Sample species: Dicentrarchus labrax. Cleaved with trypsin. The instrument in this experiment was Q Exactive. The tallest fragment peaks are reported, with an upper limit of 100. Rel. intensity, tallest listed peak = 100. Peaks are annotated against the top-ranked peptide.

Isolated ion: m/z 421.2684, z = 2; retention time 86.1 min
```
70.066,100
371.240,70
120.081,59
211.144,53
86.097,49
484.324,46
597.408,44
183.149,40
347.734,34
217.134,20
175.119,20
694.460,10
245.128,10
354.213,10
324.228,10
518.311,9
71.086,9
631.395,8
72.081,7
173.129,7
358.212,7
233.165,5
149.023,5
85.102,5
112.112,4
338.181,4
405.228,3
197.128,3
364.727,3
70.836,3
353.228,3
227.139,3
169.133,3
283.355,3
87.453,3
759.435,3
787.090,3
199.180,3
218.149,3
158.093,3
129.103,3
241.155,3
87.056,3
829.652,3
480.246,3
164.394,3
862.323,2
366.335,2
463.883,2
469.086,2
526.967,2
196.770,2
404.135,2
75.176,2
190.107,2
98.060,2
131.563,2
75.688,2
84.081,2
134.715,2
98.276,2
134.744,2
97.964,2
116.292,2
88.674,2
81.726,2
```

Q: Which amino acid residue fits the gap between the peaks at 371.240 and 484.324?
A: The peaks are 113.084 apart, matching leucine or isoleucine (L/I) with residue mass 113.084.

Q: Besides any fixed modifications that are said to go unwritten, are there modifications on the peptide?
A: Modifications to report: none.

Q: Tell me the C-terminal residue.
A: That is arginine (R).

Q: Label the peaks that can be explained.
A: 175.119 -> y1 +R, 371.240 -> y3 +PV, 484.324 -> y4 +I, 597.408 -> y5 +L, 694.460 -> y6 +P, 347.734 -> y6^2, 245.128 -> b2 +FP, 358.212 -> b3 +L, 158.093 -> y1-NH3, 353.228 -> y3-H2O, 354.213 -> y3-NH3, 217.134 -> a2, 169.133 -> internal-PV-CO, 183.149 -> internal-PL-CO, 197.128 -> internal-PV, 211.144 -> internal-PL, 324.228 -> internal-PLI, 70.066 -> Imm-P, 72.081 -> Imm-V, 86.097 -> Imm-L/I, 120.081 -> Imm-F

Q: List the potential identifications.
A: FPLIPVR
Assignment confidence: 98%

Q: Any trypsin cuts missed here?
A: None were missed.